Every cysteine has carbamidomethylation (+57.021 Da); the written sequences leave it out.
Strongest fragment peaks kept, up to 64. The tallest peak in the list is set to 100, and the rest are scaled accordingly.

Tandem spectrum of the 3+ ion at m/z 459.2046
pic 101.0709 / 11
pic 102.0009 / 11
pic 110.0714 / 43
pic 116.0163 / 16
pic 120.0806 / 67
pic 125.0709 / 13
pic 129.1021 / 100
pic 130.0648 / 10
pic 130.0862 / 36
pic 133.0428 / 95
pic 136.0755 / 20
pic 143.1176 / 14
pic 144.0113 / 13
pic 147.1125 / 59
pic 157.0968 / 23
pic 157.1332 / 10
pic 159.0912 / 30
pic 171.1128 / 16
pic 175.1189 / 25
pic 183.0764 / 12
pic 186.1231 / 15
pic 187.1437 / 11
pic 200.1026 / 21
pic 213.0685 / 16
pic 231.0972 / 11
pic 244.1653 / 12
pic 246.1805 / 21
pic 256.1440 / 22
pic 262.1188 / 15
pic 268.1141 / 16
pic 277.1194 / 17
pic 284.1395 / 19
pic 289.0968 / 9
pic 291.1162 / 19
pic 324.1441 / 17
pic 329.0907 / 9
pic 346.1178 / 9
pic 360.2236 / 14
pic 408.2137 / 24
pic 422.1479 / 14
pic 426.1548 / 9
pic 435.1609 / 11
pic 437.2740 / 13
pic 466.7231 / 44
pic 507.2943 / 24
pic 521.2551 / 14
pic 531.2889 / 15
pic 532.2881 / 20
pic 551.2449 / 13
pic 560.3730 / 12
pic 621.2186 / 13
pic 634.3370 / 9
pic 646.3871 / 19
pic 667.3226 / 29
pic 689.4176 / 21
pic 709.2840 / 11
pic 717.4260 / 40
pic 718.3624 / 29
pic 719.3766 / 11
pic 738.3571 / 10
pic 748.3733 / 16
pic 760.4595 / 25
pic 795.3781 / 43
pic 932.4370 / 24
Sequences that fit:
1. CPWHGACFNVK [0.99]
Mods: only the fixed ones; Molecular formula: C61H86N18O15S2; Calculated mass: 1374.5961 Da; Precursor error: -3.0 ppm; Bond coverage: 8 of 10; Protein match: Rieske domain-containing protein (DPMN_006726, A0A9D4RV85)
Fragment annotation: 110.0714 [imm(H)]; 120.0806 [imm(F)]; 129.1021 [y1-H2O]; 130.0862 [y1-NH3]; 133.0428 [a1]; 147.1125 [y1]; 159.0912 [imm(W)]; 246.1805 [y2]; 256.1440 [internal PW-CO]; 262.1188 [internal FN]; 284.1395 [internal PW]; 289.0968 [internal GAC]; 291.1162 [b4 2+]; 324.1441 [internal WH]; 360.2236 [y3]; 422.1479 [internal CFN]; 426.1548 [b3-H2O]; 435.1609 [b7 2+]; 466.7231 [y8 2+]; 507.2943 [y4]; 551.2449 [y9-NH3 2+]; 667.3226 [y5]; 709.2840 [b6]; 738.3571 [y6]; 795.3781 [y7]; 932.4370 [y8]

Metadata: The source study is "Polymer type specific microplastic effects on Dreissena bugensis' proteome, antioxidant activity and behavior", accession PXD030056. Organism: Dreissena rostriformis bugensis. Recorded for this sample: material: digestive gland. The proteins were cleaved with trypsin. For these measurements the instrument was Q Exactive HF-X.